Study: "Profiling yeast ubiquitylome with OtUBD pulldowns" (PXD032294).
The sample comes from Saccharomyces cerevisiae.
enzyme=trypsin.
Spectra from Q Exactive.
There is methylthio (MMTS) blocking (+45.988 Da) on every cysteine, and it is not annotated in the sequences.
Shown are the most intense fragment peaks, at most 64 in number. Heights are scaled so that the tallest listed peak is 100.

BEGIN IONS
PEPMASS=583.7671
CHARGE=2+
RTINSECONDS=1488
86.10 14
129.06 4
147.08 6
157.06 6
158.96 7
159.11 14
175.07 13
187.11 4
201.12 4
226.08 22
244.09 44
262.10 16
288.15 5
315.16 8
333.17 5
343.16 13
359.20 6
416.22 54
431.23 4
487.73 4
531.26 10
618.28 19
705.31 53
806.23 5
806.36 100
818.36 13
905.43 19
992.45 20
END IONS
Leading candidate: SSSVTSSN[Deamidated]GPSR (prob. 0.99)
Elemental formula: C44H75N15O22
Bond coverage: 8 of 11
Protein match: Arrestin-related trafficking adapter 3 (ALY2, P47029)
Position in protein: 199-210
Precursor neutral mass: 1165.520 Da
Identified fragments: y3 +PSR (359.20); y4 +G (416.22); y5 +N[Deamidated] (531.26); y6 +S (618.28); y7 +S (705.31); y8 +T (806.36); y9 +V (905.43); y10 +S (992.45); b2 +SS (175.07); b3 +S (262.10); y10-H2O++ (487.73); b2-H2O (157.06); b3-H2O (244.09); b4-H2O (343.16); a2 (147.08); SV-CO internal (159.11); SV internal (187.11); VT internal (201.12); SVT internal (288.15)